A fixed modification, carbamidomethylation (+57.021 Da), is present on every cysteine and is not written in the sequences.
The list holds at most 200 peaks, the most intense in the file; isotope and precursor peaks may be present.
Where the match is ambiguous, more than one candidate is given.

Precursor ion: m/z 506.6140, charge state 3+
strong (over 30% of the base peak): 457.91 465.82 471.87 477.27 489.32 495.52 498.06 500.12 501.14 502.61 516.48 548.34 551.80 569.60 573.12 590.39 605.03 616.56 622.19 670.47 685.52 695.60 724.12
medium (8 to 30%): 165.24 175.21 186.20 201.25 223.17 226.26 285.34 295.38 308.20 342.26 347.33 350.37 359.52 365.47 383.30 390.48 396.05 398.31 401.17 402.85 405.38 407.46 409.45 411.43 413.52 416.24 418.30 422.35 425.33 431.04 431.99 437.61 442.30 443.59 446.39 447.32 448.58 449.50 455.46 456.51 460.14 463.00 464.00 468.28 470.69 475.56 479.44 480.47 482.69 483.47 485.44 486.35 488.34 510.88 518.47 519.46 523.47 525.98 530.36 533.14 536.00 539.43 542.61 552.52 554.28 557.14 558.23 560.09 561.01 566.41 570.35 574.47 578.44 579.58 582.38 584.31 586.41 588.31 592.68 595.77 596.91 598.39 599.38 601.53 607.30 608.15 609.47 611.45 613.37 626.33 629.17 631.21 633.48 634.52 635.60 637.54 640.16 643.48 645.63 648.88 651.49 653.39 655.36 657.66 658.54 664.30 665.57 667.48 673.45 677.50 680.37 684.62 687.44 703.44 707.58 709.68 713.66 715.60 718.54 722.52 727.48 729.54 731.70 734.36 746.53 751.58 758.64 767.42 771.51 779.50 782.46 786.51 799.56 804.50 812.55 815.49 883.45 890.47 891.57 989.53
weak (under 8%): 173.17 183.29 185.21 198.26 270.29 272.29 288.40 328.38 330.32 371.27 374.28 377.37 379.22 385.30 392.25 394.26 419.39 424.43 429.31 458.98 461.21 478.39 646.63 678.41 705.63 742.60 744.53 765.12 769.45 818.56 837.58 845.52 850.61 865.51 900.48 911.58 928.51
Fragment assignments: 175.21 is y1, 402.85 is y7 2+, 416.24 is b5, 495.52 is y9 2+, 500.12 is b11 2+, 551.80 is y10 2+, 590.39 is y5, 616.56 is y11 2+, 695.60 is y13 2+, 703.44 is y6, 724.12 is y14 2+, 804.50 is y7, 815.49 is b9, 928.51 is b10, 989.53 is y9
Potential peptides:
  AGGTEIGKTLAEKSR | 99%
Modifications: none
Chemical formula: C63H112N20O23
Matched intensity: 13%
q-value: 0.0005
From protein: Zinc finger Ran-binding domain-containing protein 2 (ZRANB2, A0A6J0TXZ0)
Residues: 47-61
Taxon: Pogona vitticeps

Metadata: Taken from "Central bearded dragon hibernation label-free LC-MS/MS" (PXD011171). Organism of origin: Pogona vitticeps. The digestion used trypsin. Spectra were acquired on Orbitrap Fusion Lumos. Fragment masses are of low resolution, good to about 0.5 m/z.